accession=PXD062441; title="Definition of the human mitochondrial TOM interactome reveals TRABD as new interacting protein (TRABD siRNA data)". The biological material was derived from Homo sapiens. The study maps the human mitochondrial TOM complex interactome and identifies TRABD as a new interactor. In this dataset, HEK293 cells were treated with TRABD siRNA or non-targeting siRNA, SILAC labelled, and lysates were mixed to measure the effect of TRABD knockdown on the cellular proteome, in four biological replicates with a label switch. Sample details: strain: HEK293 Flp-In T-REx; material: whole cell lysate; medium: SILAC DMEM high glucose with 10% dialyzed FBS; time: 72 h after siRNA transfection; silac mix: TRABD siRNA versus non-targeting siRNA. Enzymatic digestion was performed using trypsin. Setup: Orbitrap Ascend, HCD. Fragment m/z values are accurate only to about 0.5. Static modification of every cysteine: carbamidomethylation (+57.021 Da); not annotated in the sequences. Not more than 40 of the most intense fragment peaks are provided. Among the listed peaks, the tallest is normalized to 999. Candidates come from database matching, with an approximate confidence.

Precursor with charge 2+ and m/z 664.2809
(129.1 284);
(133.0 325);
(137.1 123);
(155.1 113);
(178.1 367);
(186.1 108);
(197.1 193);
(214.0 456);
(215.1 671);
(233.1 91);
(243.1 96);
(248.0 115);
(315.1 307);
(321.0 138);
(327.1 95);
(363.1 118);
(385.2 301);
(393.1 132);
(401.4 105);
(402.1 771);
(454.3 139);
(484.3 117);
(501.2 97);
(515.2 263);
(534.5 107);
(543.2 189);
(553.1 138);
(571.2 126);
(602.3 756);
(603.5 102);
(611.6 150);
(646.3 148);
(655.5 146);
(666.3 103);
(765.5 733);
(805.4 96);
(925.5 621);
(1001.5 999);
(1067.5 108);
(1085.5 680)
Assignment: EICCYSISCK[Label:13C(6)15N(2)] (prob. 99%)
Mods: a heavy SILAC label on K10 | Molecular formula: C47[13C]6H86N12[15N]2O19S3 | Theoretical neutral mass: 1326.5498 Da | Share of listed intensity explained: 56% | Backbone bonds with an ion: 8 of 9 | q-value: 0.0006 | Stretches of unproven order: E1-I2
What each peak is:
137.1	y1-H2O
155.1	y1
215.1	a2
243.1	b2
315.1	y2
385.2	b3-H2O
402.1	y3
515.2	y4
543.2	y8^2
602.3	y5
603.5	y5+i
655.5	p-H2O^2
765.5	y6
925.5	y7
1067.5	y8-H2O
1085.5	y8